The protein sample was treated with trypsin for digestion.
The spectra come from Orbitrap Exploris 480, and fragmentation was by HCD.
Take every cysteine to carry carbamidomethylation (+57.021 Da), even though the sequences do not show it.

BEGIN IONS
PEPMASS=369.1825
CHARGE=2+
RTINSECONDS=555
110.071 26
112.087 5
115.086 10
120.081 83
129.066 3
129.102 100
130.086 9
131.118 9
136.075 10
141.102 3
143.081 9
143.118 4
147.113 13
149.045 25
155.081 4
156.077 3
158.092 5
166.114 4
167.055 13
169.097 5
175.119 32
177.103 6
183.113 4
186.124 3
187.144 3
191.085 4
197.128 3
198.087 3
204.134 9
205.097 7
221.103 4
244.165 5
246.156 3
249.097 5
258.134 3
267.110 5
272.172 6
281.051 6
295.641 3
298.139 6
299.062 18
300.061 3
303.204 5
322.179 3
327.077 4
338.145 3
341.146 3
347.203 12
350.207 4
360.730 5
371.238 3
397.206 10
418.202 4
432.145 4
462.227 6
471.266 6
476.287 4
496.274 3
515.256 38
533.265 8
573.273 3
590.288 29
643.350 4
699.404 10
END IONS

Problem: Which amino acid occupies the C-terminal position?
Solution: Arginine, symbol R.

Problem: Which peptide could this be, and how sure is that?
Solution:
* FGADTAR, high, 99%

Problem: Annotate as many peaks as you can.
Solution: 120.081 imm(F); 515.256 y5-H2O; 175.119 y1; 590.288 y6; 347.203 y3; 533.265 y5; 205.097 b2; 177.103 a2; 462.227 y4; 112.087 imm(R-NH3); 158.092 y1-NH3; 258.134 y5-H2O++; 246.156 y2

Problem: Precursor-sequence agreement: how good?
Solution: Compared with the calculated m/z (369.1825), the error amounts to +0.1 ppm.